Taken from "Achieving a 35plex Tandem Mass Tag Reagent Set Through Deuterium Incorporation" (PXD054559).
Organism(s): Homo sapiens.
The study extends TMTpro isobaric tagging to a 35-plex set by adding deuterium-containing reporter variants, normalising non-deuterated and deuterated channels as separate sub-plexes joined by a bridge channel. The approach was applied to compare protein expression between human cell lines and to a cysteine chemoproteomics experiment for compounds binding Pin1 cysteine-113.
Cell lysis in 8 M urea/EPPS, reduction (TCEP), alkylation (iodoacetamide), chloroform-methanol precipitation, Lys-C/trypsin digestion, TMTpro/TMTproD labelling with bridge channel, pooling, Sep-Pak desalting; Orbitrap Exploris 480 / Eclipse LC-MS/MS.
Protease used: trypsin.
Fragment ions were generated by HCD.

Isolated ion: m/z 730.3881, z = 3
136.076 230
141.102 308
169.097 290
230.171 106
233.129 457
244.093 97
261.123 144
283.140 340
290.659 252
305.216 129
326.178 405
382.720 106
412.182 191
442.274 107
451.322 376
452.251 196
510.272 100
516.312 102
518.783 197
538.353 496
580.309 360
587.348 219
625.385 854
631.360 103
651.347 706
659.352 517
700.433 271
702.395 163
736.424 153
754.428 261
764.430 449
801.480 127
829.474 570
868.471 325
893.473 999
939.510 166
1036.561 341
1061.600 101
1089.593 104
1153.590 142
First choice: [+304.2071]-M[+15.9949]QALEPYPANESSK[+304.2071]
Posterior probability: 99%
Theoretical neutral mass: 2188.1331 Da; Explained intensity: 83%; Bond coverage: 12 of 13; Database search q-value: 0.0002; Protein: mRNA cap guanine-N(7) methyltransferase (RNMT, O43148); Location: 415-428; Species: Homo sapiens; Neutral mass: 2188.142 Da
Ion assignments: 136.076 [imm(Y)], 141.102 [PA-CO internal], 169.097 [PA internal], 233.129 [PY-CO internal], 244.093 [NE internal], 261.123 [PY internal], 283.140 [PAN internal], 305.216 [intact tag], 412.182 [PANE internal], 451.322 [y(1)+], 452.251 [b(1)+], 510.272 [y(7)-NH3++], 516.312 [b(2)-CH4SO+], 518.783 [y(7)++], 538.353 [y(2)+], 580.309 [b(2)+], 587.348 [b(3)-CH4SO+], 625.385 [y(3)+], 651.347 [b(3)+], 700.433 [b(4)-CH4SO+], 736.424 [y(4)-H2O+], 754.428 [y(4)+], 764.430 [b(4)+], 829.474 [b(5)-CH4SO+], 868.471 [y(5)+], 893.473 [b(5)+], 939.510 [y(6)+], 1036.561 [y(7)+], 1089.593 [b(7)-CH4SO+], 1153.590 [b(7)+]